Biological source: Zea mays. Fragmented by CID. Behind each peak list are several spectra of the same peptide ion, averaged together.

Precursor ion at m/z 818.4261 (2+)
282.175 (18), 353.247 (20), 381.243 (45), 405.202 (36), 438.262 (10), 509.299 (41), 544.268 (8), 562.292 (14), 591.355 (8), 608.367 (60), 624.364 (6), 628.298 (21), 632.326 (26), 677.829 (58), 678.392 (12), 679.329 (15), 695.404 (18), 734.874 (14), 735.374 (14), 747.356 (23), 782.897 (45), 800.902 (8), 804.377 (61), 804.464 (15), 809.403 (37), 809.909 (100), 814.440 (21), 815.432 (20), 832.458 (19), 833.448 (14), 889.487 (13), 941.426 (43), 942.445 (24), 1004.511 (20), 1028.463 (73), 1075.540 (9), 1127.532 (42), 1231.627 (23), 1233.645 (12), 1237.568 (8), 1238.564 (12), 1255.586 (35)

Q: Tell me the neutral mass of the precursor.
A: Neutral mass: 1634.838 Da; formula: (m/z − 1.00728) × 2.

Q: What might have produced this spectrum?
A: APIVQVSHGDAGVGSNK
Posterior probability: 0.99
Next best: none

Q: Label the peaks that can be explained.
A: precursor-NH3++ at 809.909, y11+ at 1028.463, y9+ at 804.377, b6+ at 608.367, y14++ at 677.829, y16++ at 782.897, b4+ at 381.243, y10+ at 941.426, y12+ at 1127.532, b5+ at 509.299, precursor-H2O++ at 809.403, y4+ at 405.202, y13+ at 1255.586, y7+ at 632.326, y10+ isotope at 942.445, b13+ at 1231.627, y8+ at 747.356, b8-H2O+ at 814.440, y13++ at 628.298, b8-NH3+ at 815.432, a4+ at 353.247, b10+ at 1004.511, b8+ at 832.458, b3+ at 282.175, b7+ at 695.404, b15-H2O++ at 679.329, a8+ at 804.464, b8+ isotope at 833.448, b9+ at 889.487, y13-NH3+ at 1238.564, int(PIVQ) at 438.262, b11+ at 1075.540, y13-H2O+ at 1237.568, y6-NH3+ at 544.268, int(PIVQVS) at 624.364

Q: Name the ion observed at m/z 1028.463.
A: m/z 1028.463 is due to y11+, that is, the last 11 residues (SHGDAGVGSNK), charge 1+.

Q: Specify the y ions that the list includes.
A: y4, y7, y8, y9, y10, y11, y12, y13, y14 and y16.

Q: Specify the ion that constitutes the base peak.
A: m/z 809.909 = precursor-NH3++; the whole peptide after loss of ammonia.